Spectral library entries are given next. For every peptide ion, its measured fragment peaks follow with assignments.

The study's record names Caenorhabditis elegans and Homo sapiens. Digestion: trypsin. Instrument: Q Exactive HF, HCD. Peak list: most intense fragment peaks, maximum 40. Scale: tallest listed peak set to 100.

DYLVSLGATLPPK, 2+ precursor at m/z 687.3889
110.072	6	?
120.081	27	?
129.103	10	y1-H2O+
130.086	9	y1-NH3+
131.118	6	?
136.076	20	imm(Y)
143.118	8	internal-LG-CO
147.113	14	y1+
169.097	4	?
169.133	4	?
171.113	8	internal-LG
173.129	7	internal-SL-CO
175.120	8	?
185.165	11	internal-LV-CO
199.108	9	?
201.124	9	internal-SL
213.160	6	internal-LV
219.150	5	?
227.103	35	?
233.164	6	?
244.165	20	y2+
251.103	66	a2+
274.187	4	?
276.113	22	?
279.098	72	b2+
288.113	13	?
298.176	10	?
323.207	4	y3-H2O+
326.171	11	?
341.218	100	y3+
392.182	24	b3+
397.203	4	?
461.199	5	?
628.343	20	?
683.412	11	y7+
796.504	4	?
883.526	21	y9+
927.527	12	?
982.596	9	y10+
1048.532	10	?
Match confidence: 0.99